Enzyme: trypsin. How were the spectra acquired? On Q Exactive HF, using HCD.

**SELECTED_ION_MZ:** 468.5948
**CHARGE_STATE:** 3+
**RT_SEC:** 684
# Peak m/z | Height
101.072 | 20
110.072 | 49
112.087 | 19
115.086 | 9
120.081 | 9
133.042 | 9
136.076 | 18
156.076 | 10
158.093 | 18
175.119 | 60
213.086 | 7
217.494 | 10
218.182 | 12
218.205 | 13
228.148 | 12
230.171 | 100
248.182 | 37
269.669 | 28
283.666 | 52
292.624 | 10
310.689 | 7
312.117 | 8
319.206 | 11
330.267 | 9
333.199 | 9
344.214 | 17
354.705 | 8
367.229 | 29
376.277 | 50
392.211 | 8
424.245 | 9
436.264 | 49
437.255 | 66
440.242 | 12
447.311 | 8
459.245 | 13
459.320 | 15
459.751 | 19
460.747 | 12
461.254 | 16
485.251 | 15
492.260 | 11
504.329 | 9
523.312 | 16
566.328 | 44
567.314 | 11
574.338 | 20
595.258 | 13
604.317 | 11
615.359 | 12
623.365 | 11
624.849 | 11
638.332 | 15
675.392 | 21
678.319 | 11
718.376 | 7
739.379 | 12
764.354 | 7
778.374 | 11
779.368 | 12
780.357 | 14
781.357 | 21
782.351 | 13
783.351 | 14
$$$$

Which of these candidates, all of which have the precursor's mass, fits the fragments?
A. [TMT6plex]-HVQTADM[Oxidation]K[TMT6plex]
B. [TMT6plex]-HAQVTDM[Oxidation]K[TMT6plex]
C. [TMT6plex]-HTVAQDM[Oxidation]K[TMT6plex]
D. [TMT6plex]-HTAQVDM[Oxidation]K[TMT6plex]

It is B, [TMT6plex]-HAQVTDM[Oxidation]K[TMT6plex]. The number of matched b and y ions is 4 for A, 8 for B, 4 for C and 4 for D.

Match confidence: secure, 99%
Annotation: {"101.072": "imm Q", "110.072": "imm H", "230.171": "cleaved tag", "283.666": "b3(2+)", "333.199": "b4(2+)", "367.229": "b1", "376.277": "y1", "523.312": "y2", "566.328": "b3", "574.338": "y3-CH4SO", "638.332": "y3", "675.392": "y4-CH4SO", "739.379": "y4"}